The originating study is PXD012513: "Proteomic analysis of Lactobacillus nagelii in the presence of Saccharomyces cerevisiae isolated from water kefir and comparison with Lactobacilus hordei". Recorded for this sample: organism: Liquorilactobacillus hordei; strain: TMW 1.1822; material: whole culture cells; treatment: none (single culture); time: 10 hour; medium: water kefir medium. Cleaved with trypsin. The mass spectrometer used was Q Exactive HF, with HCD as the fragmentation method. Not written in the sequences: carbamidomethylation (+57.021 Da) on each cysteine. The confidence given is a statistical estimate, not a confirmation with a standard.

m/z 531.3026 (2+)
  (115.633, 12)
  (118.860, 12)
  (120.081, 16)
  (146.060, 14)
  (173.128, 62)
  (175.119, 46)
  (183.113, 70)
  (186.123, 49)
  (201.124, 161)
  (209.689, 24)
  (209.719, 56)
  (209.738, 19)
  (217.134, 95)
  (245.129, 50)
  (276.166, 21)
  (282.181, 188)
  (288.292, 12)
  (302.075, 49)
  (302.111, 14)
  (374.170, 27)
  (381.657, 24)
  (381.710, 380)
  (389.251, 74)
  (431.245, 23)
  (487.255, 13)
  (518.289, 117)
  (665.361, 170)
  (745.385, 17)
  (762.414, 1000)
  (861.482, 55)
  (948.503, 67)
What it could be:
#1 LSVPFELTR - 99%
Formula: C49H80N12O14 | Calculated mass: 1060.5917 Da | Mass error: -1.0 ppm | Bonds covered: 7 of 8 | Source protein: 7-cyano-7-deazaguanine synthase (queC, A0A3Q8CZ02) | Protein positions: 184-192
Matched peaks: imm F = 120.08 | a2 = 173.13 | y1 = 175.12 | b2-18 = 183.11 | b2 = 201.12 | int. PF-28 = 217.13 | int. PF = 245.13 | y2 = 276.17 | b3-18 = 282.18 | int. PFE = 374.17 | y6^2 = 381.71 | y3 = 389.25 | y7^2 = 431.25 | int. PFEL = 487.26 | y4 = 518.29 | y5 = 665.36 | y6-17 = 745.39 | y6 = 762.41 | y7 = 861.48